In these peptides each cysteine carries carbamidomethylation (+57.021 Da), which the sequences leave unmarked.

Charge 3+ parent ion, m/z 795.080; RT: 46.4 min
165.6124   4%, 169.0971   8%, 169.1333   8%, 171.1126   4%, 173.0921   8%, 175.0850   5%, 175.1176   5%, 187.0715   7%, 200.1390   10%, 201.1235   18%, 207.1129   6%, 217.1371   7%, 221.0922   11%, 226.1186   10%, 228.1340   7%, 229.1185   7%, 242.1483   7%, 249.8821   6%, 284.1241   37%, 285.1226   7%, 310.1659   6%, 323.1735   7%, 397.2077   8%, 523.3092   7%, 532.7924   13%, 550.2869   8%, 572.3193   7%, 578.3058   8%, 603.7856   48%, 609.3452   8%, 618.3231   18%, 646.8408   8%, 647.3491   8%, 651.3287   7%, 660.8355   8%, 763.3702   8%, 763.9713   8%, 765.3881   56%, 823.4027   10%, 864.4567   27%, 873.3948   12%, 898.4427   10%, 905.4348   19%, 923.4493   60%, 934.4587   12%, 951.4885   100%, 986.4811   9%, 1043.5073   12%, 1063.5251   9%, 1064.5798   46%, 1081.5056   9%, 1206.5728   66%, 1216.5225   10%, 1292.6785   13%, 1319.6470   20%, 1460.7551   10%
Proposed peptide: YGLGSKDTTPADIISVFNNKDK
Certainty: probable
Competing matches: none in contention
PTMs: none; Molecular formula: C105H167N27O36; Residues the ladder does not order: Y1-G2, L3-T9, P10-A11, N18-K22
Fragment matches: 951.4885 is y8, 1206.5728 is b12, 923.4493 is b9, 765.3881 is y6, 603.7856 is b12++, 1064.5798 is y9, 284.1241 is int PAD, 864.4567 is y7, 1319.6470 is b13, 905.4348 is b9-H2O, 201.1235 is int IS, 618.3231 is y5, 532.7924 is y9++, 1292.6785 is y11, 934.4587 is y8-NH3, 221.0922 is b2, 1460.7551 is y13, 397.2077 is int PADI, 646.8408 is y11++, 169.0971 is int PA, 228.1340 is int GLG, 651.3287 is b13-H2O++, 229.1185 is int DI, 187.0715 is int AD, 171.1126 is int GL

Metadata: The study covers Anaerostipes caccae and Pseudoramibacter alactolyticus. The sample: material: cells; time: mid-exponential phase. Protein digestion was performed with trypsin. Instrument = Q Exactive; fragmentation = HCD.